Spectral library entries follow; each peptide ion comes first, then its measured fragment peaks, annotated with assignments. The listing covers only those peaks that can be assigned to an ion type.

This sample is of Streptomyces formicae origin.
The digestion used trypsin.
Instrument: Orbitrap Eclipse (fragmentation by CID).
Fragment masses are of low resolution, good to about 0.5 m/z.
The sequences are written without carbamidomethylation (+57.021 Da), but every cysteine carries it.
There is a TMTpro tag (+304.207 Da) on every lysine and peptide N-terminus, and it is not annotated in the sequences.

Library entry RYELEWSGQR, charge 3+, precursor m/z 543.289
175.0/0.23 = y1
377.1/0.65 = b3^2+
447.2/0.43 = y4
498.3/0.69 = b5^2+
537.6/0.55 = prec-18^3+
633.3/0.64 = y5
634.1/0.21 = y5 13C
663.3/0.29 = b8^2+
727.4/1.00 = b9^2+
762.3/0.33 = y6
875.5/0.31 = y7
Probability: 99%

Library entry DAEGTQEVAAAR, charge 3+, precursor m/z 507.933
175.1/0.20 = y1
246.2/1.00 = y2
317.2/0.37 = y3
388.3/0.50 = y4
470.3/0.27 = y5-17
487.2/0.56 = y5
501.9/0.34 = prec-18^3+
518.2/0.32 = b7^2+
567.8/0.41 = b8^2+
603.4/0.29 = b9^2+
638.8/0.22 = b10^2+
Probability: 99%

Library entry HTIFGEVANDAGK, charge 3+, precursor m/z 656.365
451.3/0.22 = y1
495.2/0.26 = b6^2+
508.3/1.00 = y2
544.8/0.60 = b7^2+
579.4/0.48 = y3
580.3/0.87 = b8^2+
637.3/0.31 = b9^2+
685.9/0.05 = b10-18^2+
694.7/0.90 = b10^2+
730.3/0.77 = b11^2+
758.8/0.24 = b12^2+
791.4/0.10 = y5-17
803.4/0.06 = b4
808.4/0.30 = y5
809.5/0.10 = y5 13C
862.4/0.11 = y6-17
879.4/0.19 = y6
880.5/0.07 = y6 13C
989.4/0.08 = b6
1088.6/0.06 = b7
Probability: 99%